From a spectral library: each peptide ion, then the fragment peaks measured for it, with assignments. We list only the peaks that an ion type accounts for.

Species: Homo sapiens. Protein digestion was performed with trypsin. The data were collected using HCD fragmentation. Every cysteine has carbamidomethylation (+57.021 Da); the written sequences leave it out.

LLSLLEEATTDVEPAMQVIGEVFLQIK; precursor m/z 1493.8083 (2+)
> [1573.89, 999] = y14 iso1
> [1572.89, 866] = y14
> [933.54, 586] = y8
> [648.41, 514] = y5
> [1702.93, 389] = y15 iso1
> [1701.93, 309] = y15
> [1046.63, 259] = y9
> [869.50, 250] = b8
> [501.34, 243] = y4
> [747.48, 242] = y6
> [388.26, 241] = y3
> [314.21, 219] = b3
> [296.20, 212] = b3-H2O
> [427.29, 196] = b4
> [1917.02, 189] = y17 iso1
> [409.28, 182] = b4-H2O
> [798.46, 160] = b7
> [1186.62, 159] = b11
> [952.54, 153] = b9-H2O
> [1802.00, 150] = y16 iso1
> [1145.69, 148] = y10
> [1053.58, 142] = b10-H2O
> [1916.03, 141] = y17
> [669.42, 133] = b6
> [371.23, 121] = y3-NH3
> [227.18, 116] = b2
> [370.25, 116] = y3-H2O
> [851.49, 116] = b8-H2O
> [970.55, 116] = b9
> [1801.00, 111] = y16
> [2017.09, 109] = y18
> [260.20, 107] = y2
> [540.38, 103] = b5
> [1273.76, 101] = y11
> [640.35, 101] = internal PAMQVI
> [527.27, 94] = internal PAMQV
> [1168.61, 94] = b11-H2O
> [243.13, 94] = internal LE
> [372.18, 93] = internal LEE
> [780.45, 84] = b7-H2O
> [1404.80, 83] = y12
> [876.52, 77] = y7
> [356.22, 76] = internal LLE
> [1267.68, 70] = b12-H2O
Assignment confidence: 99%

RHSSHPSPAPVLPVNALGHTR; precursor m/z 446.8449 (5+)
> [479.24, 999] = b9(2+)
> [577.30, 722] = b11(2+)
> [482.77, 643] = y9(2+)
> [768.41, 391] = y7
> [169.13, 341] = internal PV-CO
> [322.18, 262] = y9(3+)
> [470.25, 214] = y4
> [527.76, 165] = b10(2+)
> [197.13, 162] = internal PV
> [605.29, 141] = b5
> [583.33, 140] = y5
> [395.19, 130] = b7(2+)
> [654.37, 102] = y6
> [867.48, 85] = y8
> [386.18, 78] = b7-H2O(2+)
> [311.17, 74] = internal PVN
> [789.38, 71] = b7
> [957.46, 69] = b9
> [384.71, 68] = y7(2+)
> [382.21, 68] = internal PVNA
> [539.31, 64] = y10(2+)
> [434.24, 56] = y8(2+)
> [353.18, 45] = internal PSPA
> [771.37, 44] = b7-H2O
> [633.84, 39] = b12(2+)
> [365.22, 33] = internal PAPV
> [474.26, 30] = y9-NH3(2+)
> [568.79, 29] = b11-NH3(2+)
> [175.12, 28] = y1
> [276.17, 26] = y2
> [266.15, 17] = internal PAP
> [473.77, 17] = y9-H2O(2+)
> [169.10, 17] = internal PA
> [964.53, 17] = y9
> [413.23, 16] = y3
Assignment confidence: 99%

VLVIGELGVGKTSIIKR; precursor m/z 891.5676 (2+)
> [1058.67, 999] = y10
> [902.58, 686] = y8
> [213.16, 660] = b2
> [1357.82, 604] = y13
> [735.96, 503] = y14(2+)
> [312.23, 426] = b3
> [1171.76, 347] = y11
> [185.17, 315] = a2
> [679.42, 301] = y13(2+)
> [1470.92, 299] = y14
> [1001.65, 254] = y9
> [175.12, 249] = y1
> [717.46, 217] = y6
> [785.49, 172] = y15(2+)
> [399.23, 147] = internal VIGE
> [586.38, 143] = y11(2+)
> [611.38, 137] = b6
> [300.16, 122] = internal IGE
> [845.56, 111] = y7
> [1300.81, 99] = y12
> [616.42, 95] = y5
> [1569.97, 89] = y15
> [416.30, 81] = y3
> [583.38, 48] = a6
> [650.91, 47] = y12(2+)
> [781.49, 46] = b8
> [1041.65, 44] = y10-NH3
> [670.42, 40] = y13-H2O(2+)
> [482.33, 40] = b5
> [413.24, 37] = internal IGEL
> [303.22, 36] = y2
> [326.25, 35] = internal LVI
> [1479.92, 31] = b15
> [529.84, 29] = y10(2+)
> [842.04, 29] = y16(2+)
> [270.18, 28] = internal VIG
> [882.57, 28] = precursor-H2O(2+)
> [727.45, 28] = y14-NH3(2+)
> [641.89, 26] = y12-H2O(2+)
> [383.27, 25] = internal LVIG
Assignment confidence: 99%

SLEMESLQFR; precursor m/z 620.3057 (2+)
> [173.13, 999] = a2
> [910.45, 500] = y7
> [201.12, 495] = b2
> [1039.49, 490] = y8
> [779.41, 417] = y6
> [650.36, 411] = y5
> [330.17, 195] = b3
> [450.25, 146] = y3
> [175.12, 123] = y1
> [322.19, 115] = y2
> [120.08, 113] = F immonium
> [563.33, 98] = y4
> [102.06, 97] = E immonium
> [1021.48, 87] = y8-H2O
> [233.10, 65] = internal EM-CO
> [243.08, 53] = internal EM-H2O
> [761.40, 50] = y6-H2O
> [261.09, 45] = internal EM
> [243.13, 38] = internal LE
> [215.14, 37] = internal LE-CO
> [312.16, 35] = b3-H2O
> [433.22, 35] = y3-NH3
> [158.09, 26] = y1-NH3
> [101.07, 23] = Q immonium
Assignment confidence: 99%

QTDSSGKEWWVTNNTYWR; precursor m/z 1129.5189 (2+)
> [1121.01, 999] = precursor-NH3(2+)
> [1239.59, 653] = y9
> [954.44, 587] = y7
> [1053.51, 545] = y8
> [1120.51, 503] = precursor-H2O(2+)
> [1425.67, 465] = y10
> [1554.72, 338] = y11
> [175.12, 255] = y1
> [853.40, 246] = y6
> [816.34, 194] = b8-NH3
> [957.45, 151] = y15(2+)
> [361.20, 145] = y2
> [833.36, 127] = b8
> [739.35, 125] = y5
> [1002.41, 122] = b9-NH3
> [186.12, 108] = internal GK
> [524.26, 105] = y3
> [1014.96, 103] = y16(2+)
> [1019.44, 98] = b9
> [1739.83, 88] = y13
> [704.32, 82] = b7
> [625.31, 81] = y4
> [686.31, 74] = b7-H2O
> [136.08, 72] = Y immonium
> [415.15, 69] = b4-NH3
> [815.36, 69] = b8-H2O
> [1287.57, 68] = b11-NH3
> [159.09, 63] = W immonium
> [1682.80, 62] = y12
> [1056.98, 59] = y17-NH3(2+)
> [213.09, 58] = b2-NH3
> [1065.49, 58] = y17(2+)
> [328.11, 56] = b3-NH3
> [327.13, 56] = b3-H2O
> [345.14, 36] = b3
> [1001.44, 35] = b9-H2O
> [501.19, 33] = b5-H2O
> [1826.87, 33] = y14
> [1205.52, 32] = b10
Assignment confidence: 99%